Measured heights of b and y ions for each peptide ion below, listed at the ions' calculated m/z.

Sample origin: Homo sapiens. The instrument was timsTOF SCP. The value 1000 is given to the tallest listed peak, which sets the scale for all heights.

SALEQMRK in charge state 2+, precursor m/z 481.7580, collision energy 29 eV
303.214 = 117 "y2"
401.203 = 413 "b4"
434.254 = 624 "y3"
562.313 = 659 "y4"
691.356 = 1000 "y5"
804.440 = 458 "y6"
875.477 = 534 "y7"

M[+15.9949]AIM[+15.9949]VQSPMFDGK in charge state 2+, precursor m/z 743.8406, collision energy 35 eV
332.164 = 688 "b3"
578.268 = 1000 "b5"
781.355 = 734 "y7"
793.358 = 449 "b7"
909.413 = 835 "y8"
1155.517 = 440 "y10"

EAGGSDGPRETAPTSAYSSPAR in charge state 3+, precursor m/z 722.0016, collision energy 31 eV
259.140 = 234 "y5++"
340.672 = 463 "y6++"
343.209 = 634 "y3"
430.241 = 332 "y4"
517.189 = 434 "b6"
517.273 = 600 "y5"
518.757 = 806 "y10++"
564.749 = 491 "b12++"
663.800 = 743 "b14++"
680.336 = 1000 "y6"
707.316 = 560 "b15++"
742.834 = 411 "b16++"
751.373 = 623 "y7"
824.408 = 457 "y16++"
838.405 = 51 "y8"
867.882 = 457 "b18++"
939.453 = 332 "y9"
982.459 = 480 "y20++"
1036.506 = 303 "y10"
1057.454 = 640 "b11"
1128.492 = 389 "b12"

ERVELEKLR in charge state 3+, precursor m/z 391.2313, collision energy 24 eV
286.151 = 416 "b2"
329.716 = 287 "y5++"
385.219 = 175 "b3"
416.298 = 329 "y3"
442.745 = 469 "b7++"
499.287 = 514 "b8++"
514.262 = 1000 "b4"
545.341 = 479 "y4"
627.346 = 136 "b5"
658.425 = 35 "y5"
756.389 = 360 "b6"

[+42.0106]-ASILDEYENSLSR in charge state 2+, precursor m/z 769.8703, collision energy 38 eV
262.151 = 434 "y2"
314.171 = 1000 "b3"
375.235 = 791 "y3"
427.255 = 465 "b4"
462.267 = 729 "y4"
542.282 = 186 "b5"
576.310 = 798 "y5"
671.325 = 496 "b6"
705.353 = 830 "y6"
868.416 = 612 "y7"
997.458 = 178 "y8"
1112.485 = 85 "y9"
1225.570 = 341 "y10"

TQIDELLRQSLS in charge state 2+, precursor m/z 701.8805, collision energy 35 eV
230.114 = 1000 "b2"
343.198 = 686 "b3"
587.267 = 64 "b5"
590.326 = 764 "y5"
703.410 = 543 "y6"
813.435 = 364 "b7"
1060.563 = 864 "y9"
1173.647 = 450 "y10"

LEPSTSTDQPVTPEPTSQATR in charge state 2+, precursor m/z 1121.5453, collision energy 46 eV
347.204 = 1000 "y3"
615.298 = 325 "b6"
716.346 = 398 "b7"
760.395 = 577 "y7"
831.373 = 73 "b8"
959.432 = 463 "b9"
986.490 = 642 "y9"
1087.538 = 642 "y10"
1155.553 = 602 "b11"
1482.696 = 236 "b14"

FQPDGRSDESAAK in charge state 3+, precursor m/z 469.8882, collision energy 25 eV
276.134 = 308 "b2"
460.725 = 822 "y9++"
545.235 = 132 "b5"
566.765 = 1000 "y11++"
920.443 = 265 "y9"

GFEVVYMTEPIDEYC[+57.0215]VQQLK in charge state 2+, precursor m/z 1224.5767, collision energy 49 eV
433.208 = 649 "b4"
516.314 = 711 "y4"
532.277 = 835 "b5"
615.382 = 763 "y5"
695.340 = 897 "b6"
826.380 = 917 "b7"
927.428 = 639 "b8"
1056.471 = 887 "b9"
1266.608 = 1000 "b11"
1392.683 = 557 "y11"

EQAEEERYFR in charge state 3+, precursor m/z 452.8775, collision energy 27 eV
258.108 = 99 "b2"
321.180 = 480 "y4++"
322.187 = 224 "y2"
385.701 = 297 "y5++"
450.222 = 603 "y6++"
485.251 = 271 "y3"
514.743 = 385 "y7++"
550.262 = 1000 "y8++"
614.291 = 378 "y9++"
641.352 = 106 "y4"
770.394 = 107 "y5"
899.437 = 94 "y6"
1182.506 = 53 "b9"

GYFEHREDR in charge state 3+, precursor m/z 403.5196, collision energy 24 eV
288.148 = 285 "y4++"
290.146 = 108 "y2"
356.678 = 550 "y5++"
419.188 = 234 "y3"
421.199 = 318 "y6++"
460.206 = 234 "b7++"
494.733 = 1000 "y7++"
575.290 = 151 "y4"
576.265 = 251 "y8++"
712.349 = 244 "y5"

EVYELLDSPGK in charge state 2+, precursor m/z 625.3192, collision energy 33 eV
229.118 = 591 "b2"
301.187 = 874 "y3"
388.219 = 642 "y4"
392.182 = 525 "b3"
503.246 = 642 "y5"
521.224 = 344 "b4"
616.330 = 707 "y6"
634.308 = 541 "b5"
729.414 = 955 "y7"
747.392 = 465 "b6"
858.457 = 1000 "y8"
1021.520 = 354 "y9"